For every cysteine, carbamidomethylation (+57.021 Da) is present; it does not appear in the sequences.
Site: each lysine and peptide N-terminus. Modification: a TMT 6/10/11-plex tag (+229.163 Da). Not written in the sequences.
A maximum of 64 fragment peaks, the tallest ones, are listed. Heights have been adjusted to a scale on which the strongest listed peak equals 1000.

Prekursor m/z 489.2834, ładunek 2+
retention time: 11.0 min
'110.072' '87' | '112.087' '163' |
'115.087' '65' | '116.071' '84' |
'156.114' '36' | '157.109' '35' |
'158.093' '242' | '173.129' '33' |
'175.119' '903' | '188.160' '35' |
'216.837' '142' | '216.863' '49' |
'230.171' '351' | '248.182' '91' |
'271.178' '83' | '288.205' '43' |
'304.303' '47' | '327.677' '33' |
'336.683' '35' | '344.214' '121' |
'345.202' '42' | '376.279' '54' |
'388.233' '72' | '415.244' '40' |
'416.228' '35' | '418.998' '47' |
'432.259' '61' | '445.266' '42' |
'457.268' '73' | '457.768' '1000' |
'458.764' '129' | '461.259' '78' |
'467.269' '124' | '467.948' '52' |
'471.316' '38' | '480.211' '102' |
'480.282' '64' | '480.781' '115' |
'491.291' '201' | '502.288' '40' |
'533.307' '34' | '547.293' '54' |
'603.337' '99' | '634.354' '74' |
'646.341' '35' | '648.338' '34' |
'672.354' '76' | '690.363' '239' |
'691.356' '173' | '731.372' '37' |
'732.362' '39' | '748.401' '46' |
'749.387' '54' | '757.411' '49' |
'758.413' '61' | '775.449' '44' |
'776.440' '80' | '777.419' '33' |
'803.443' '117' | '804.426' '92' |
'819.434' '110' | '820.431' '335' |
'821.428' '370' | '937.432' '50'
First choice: NTGTSLR
How sure: near certain, 98%
Also possible: none close
Mods: only the fixed ones; Formula: C37[13C]4H73N12[15N]O14; Error: +1.8 ppm; Taxon: Rattus norvegicus; Order not fixed by the main ion series: none
What each peak is:
'110.072' '87' n/a | '112.087' '163' Imm-R-NH3 |
'115.087' '65' n/a | '116.071' '84' n/a |
'156.114' '36' n/a | '157.109' '35' y(1)-H2O |
'158.093' '242' y(1)-NH3 | '173.129' '33' n/a |
'175.119' '903' y(1) | '188.160' '35' n/a |
'216.837' '142' n/a | '216.863' '49' n/a |
'230.171' '351' cleaved tag | '248.182' '91' n/a |
'271.178' '83' y(2)-NH3 | '288.205' '43' y(2) |
'304.303' '47' n/a | '327.677' '33' n/a |
'336.683' '35' n/a | '344.214' '121' b(1) |
'345.202' '42' n/a | '376.279' '54' n/a |
'388.233' '72' n/a | '415.244' '40' n/a |
'416.228' '35' n/a | '418.998' '47' n/a |
'432.259' '61' n/a | '445.266' '42' b(2) |
'457.268' '73' n/a | '457.768' '1000' n/a |
'458.764' '129' n/a | '461.259' '78' n/a |
'467.269' '124' n/a | '467.948' '52' n/a |
'471.316' '38' n/a | '480.211' '102' n/a |
'480.282' '64' parent-H2O^2+ | '480.781' '115' n/a |
'491.291' '201' n/a | '502.288' '40' b(3) |
'533.307' '34' y(5) | '547.293' '54' n/a |
'603.337' '99' b(4) | '634.354' '74' y(6) |
'646.341' '35' n/a | '648.338' '34' n/a |
'672.354' '76' b(5)-H2O | '690.363' '239' b(5) |
'691.356' '173' n/a | '731.372' '37' n/a |
'732.362' '39' n/a | '748.401' '46' n/a |
'749.387' '54' n/a | '757.411' '49' n/a |
'758.413' '61' n/a | '775.449' '44' n/a |
'776.440' '80' n/a | '777.419' '33' n/a |
'803.443' '117' b(6) | '804.426' '92' n/a |
'819.434' '110' n/a | '820.431' '335' n/a |
'821.428' '370' n/a | '937.432' '50' n/a

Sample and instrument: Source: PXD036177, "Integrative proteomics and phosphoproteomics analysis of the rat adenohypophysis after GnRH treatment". Sample from Rattus norvegicus. Experimental condition: material: adenohypophysis; multiplexed conditions: negative control and GnRH (gonadorelin) treated. Digestion: trypsin. Instrument: Q Exactive HF, HCD.